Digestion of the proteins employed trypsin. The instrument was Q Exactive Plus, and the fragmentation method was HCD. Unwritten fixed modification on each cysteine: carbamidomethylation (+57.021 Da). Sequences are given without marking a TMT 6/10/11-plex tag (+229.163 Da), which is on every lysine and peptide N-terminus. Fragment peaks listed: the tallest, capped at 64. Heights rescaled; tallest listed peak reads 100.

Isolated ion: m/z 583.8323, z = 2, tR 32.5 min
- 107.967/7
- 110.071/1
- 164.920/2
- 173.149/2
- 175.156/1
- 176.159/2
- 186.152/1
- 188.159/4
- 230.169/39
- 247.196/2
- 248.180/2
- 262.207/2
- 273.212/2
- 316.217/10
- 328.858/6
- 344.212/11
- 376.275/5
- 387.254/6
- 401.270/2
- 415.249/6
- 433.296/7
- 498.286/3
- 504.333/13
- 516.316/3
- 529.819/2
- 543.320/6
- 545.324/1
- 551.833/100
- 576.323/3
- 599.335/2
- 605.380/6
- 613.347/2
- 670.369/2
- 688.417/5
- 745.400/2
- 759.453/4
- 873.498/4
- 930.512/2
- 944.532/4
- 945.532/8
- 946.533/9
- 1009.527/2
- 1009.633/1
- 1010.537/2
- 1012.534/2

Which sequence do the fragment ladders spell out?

The precursor ion at m/z 583.8323 carries charge 2+, so its neutral mass is 1165.650 Da.

y series, read from the C-terminus, beginning at water plus a proton (19.018):
y1 376.275: +357.257 = K(+229.16)
y2 433.296: +57.021 = G
y3 504.333: +71.037 = A
y4 605.380: +101.047 = T
From the final y ion to the full peptide (MH+): 561.28 = a gap of unknown composition

b series, read from the N-terminus, starting from a proton (1.007):
b1 344.212: +343.205 = N with the terminal +229.16
b2 415.249: +71.037 = A

Given the precursor mass, the b ion at 415.249 and the y ion at 605.380 break bonds that are 147.04 apart: M(+15.99)

NAM[Oxidation]TAGK is the matched peptide, and its calculated mass is 1165.653 Da.

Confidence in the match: firm
What each peak is: tag ion at 230.169 | a1 at 316.217 | b1 at 344.212 | y1 at 376.275 | a2 at 387.254 | b2 at 415.249 | y2 at 433.296 | b3-CH4SO at 498.286 | y3 at 504.333 | p-CH4SO++ at 551.833 | b4-CH4SO at 599.335 | y4 at 605.380 | b5-CH4SO at 670.369 | y5-CH4SO at 688.417 | y6-CH4SO at 759.453